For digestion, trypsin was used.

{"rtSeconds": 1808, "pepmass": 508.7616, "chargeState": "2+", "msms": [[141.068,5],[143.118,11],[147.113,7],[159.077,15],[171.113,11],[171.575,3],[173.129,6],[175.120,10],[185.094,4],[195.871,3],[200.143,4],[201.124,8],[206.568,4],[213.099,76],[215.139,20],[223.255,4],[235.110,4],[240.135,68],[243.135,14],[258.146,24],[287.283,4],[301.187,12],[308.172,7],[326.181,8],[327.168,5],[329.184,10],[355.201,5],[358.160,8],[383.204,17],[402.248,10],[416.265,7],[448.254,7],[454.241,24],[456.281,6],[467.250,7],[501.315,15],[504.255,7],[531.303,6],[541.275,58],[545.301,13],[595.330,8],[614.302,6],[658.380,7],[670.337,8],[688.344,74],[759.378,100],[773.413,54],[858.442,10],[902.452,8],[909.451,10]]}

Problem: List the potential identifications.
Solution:
1. GTVAFSAGLHG [99%]

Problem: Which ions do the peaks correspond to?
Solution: 141.068 b2-H2O+ | 143.118 int. VA-CO | 159.077 b2+ | 171.113 int. VA | 173.129 int. TV-CO | 201.124 int. TV | 213.099 y2+ | 235.110 int. FS | 240.135 b3-H2O+ | 258.146 b3+ | 301.187 a4+ | 308.172 y3-H2O+ | 326.181 y3+ | 329.184 b4+ | 383.204 y4+ | 454.241 y5+ | 541.275 y6+ | 670.337 y7-H2O+ | 688.344 y7+ | 759.378 y8+ | 858.442 y9+

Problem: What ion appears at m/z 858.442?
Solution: You are looking at y9+ at m/z 858.442, which corresponds to the last 9 residues (VAFSAGLHG), charge 1+.